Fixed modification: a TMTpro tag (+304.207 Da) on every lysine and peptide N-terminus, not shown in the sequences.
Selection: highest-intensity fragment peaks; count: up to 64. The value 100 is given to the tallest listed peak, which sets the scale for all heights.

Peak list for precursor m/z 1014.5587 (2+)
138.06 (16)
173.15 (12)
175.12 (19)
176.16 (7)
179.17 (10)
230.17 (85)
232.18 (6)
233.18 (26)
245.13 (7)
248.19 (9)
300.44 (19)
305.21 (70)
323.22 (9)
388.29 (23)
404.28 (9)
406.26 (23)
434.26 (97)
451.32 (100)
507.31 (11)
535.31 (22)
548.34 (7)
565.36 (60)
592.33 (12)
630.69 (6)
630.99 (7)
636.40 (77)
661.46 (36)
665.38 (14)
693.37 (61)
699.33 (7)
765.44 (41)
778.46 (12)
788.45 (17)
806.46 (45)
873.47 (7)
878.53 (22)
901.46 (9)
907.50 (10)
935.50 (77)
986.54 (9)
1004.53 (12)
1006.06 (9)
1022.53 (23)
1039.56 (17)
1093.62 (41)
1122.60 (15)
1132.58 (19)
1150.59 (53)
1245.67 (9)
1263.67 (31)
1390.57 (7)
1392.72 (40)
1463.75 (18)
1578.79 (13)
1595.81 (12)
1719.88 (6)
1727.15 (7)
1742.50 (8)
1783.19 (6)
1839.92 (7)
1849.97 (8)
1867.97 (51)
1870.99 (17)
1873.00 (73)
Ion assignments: {"305.21": "whole tag", "406.26": "a1", "434.26": "b1", "451.32": "y1", "507.31": "a2", "535.31": "b2", "548.34": "y2-NH3", "565.36": "y2", "592.33": "b3", "636.40": "y3", "665.38": "a4", "693.37": "b4", "765.44": "y4", "778.46": "a5", "788.45": "b5-H2O", "806.46": "b5", "878.53": "y5", "907.50": "a6", "935.50": "b6", "1004.53": "b7-H2O", "1006.06": "prec-NH3++", "1022.53": "b7", "1093.62": "y7", "1122.60": "a8", "1132.58": "b8-H2O", "1150.59": "b8", "1245.67": "b9-H2O", "1263.67": "b9", "1392.72": "b10", "1463.75": "b11"}
Putative peptide: ETGTLESQLEANK, near certain
Molecular formula: C74[13C]14H148N18[15N]4O31
Mass error: -0.2 ppm
Cleavages seen: 12 of 12
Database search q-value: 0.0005
From protein: Spectrin alpha chain, erythrocytic 1 (SPTA1, P02549)
Species: Homo sapiens
Neutral mass: 2027.103 Da
Order taken from the database: none

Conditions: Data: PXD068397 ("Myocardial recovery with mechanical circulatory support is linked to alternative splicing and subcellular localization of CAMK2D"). Origin (species): Homo sapiens. Digested with trypsin. Instrument used: Q Exactive HF-X. Processing: isotope clusters collapsed and converted to charge 1; other peaks left as measured.